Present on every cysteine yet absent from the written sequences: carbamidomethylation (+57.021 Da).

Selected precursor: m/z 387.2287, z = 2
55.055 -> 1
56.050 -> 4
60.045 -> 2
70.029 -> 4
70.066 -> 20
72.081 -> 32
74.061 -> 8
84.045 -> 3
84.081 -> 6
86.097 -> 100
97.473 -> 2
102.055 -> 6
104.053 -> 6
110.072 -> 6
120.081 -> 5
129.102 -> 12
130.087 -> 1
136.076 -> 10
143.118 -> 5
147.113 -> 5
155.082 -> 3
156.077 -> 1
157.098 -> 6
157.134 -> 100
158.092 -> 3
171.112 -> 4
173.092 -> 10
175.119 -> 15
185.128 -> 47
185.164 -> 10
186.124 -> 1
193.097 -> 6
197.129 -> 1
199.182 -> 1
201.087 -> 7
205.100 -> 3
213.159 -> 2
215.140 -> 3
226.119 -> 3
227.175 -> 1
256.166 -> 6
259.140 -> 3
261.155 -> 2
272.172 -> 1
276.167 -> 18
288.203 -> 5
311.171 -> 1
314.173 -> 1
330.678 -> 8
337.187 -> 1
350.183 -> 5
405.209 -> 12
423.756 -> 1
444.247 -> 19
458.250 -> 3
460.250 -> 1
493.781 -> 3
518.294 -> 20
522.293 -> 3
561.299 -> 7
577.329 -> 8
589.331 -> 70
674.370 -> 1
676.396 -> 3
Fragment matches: 74.061 (imm(T)); 84.045 (imm(E-H2O)); 86.097 (imm(L/I)); 102.055 (imm(E)); 157.134 (a2+); 158.092 (y1-NH3+); 175.119 (y1+); 185.128 (b2+); 256.166 (b3+); 259.140 (y2-NH3+); 276.167 (y2+); 314.173 (int. ALE); 405.209 (y3+); 518.294 (y4+); 589.331 (y5+)
Peptide candidates: {"ALALETR": "95%"}
PTMs: none
Order not fixed by the main ion series: A1-L2

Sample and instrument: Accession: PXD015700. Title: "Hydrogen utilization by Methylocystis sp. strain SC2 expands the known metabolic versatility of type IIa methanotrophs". Organism: Methylocystis hydrogenophila. Sample details: strain: SC2; material: cells. Proteins were proteolysed with trypsin. Acquired on Q Exactive.